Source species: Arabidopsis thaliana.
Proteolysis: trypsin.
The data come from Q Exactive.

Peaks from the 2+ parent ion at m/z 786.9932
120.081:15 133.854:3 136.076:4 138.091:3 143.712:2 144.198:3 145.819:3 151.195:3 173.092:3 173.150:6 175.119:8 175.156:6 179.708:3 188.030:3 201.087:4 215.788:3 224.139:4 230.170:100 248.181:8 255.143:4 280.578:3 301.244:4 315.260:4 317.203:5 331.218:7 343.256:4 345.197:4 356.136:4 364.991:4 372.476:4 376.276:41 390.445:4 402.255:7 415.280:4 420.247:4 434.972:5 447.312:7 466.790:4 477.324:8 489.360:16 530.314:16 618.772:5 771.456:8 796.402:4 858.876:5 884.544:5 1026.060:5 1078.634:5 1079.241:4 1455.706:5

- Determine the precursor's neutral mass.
  It is 1571.972 Da, since (m/z − 1.00728) × 2 gives that value.

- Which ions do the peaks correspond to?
  * 376.28 = y1+
* 489.36 = y2+
* 331.22 = b1+
* 402.26 = b2+
* 530.31 = b3+
* 771.46 = b5+
* 884.54 = b6+
* 230.17 = tag ion

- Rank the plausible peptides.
  (tmt)-TAQLQLAEIK(tmt), probability 0.99

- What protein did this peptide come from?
  Chlorophyll a-b binding protein CP29.1, chloroplastic (LHCB4.1, Q07473), residues 235 to 244; it is shared, with other genes numbering 1.